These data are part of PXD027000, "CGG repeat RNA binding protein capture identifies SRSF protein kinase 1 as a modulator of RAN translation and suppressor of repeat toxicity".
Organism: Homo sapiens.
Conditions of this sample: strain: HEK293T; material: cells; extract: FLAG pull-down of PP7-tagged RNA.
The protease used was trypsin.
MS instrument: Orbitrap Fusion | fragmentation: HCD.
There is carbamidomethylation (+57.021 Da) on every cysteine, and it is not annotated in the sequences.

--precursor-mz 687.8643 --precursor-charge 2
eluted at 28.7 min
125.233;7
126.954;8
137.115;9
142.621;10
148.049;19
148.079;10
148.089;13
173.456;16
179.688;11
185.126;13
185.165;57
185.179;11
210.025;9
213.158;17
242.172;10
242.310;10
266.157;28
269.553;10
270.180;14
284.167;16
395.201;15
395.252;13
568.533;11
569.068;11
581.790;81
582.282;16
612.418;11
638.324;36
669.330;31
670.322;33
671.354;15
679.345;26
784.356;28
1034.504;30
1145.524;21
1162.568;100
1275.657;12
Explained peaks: 284.167 = y2 +EK[Label:13C(6)15N(2)], 670.322 = y5 +QEE, 784.356 = y6 +N, 1034.504 = y8 +NK[Label:13C(6)15N(2)], 1162.568 = y10 +GA, 581.790 = y10^2, 1275.657 = y11 +I, 638.324 = y11^2, 213.158 = b2 +VI, 270.180 = b3 +G, 137.115 = y1-18, 266.157 = y2-18, 395.201 = y3-18, 1145.524 = y10-17, 185.165 = a2, 679.345 = parent-17^2
Top hit: VIGANK[Label:13C(6)15N(2)]NQEEEK[Label:13C(6)15N(2)], confident, 99%
Calculated monoisotopic mass: 1373.7122 Da
Precursor error: +1.4 ppm
Matched intensity: 66%
Cleavages seen: 7 of 11
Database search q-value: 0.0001
Protein match: Thyroid hormone receptor-associated protein 3 (THRAP3, Q9Y2W1)
Protein positions: 456-467
Taxon: Homo sapiens
Order not shown by the fragments: N5-K6, Q8-E10, E11-K12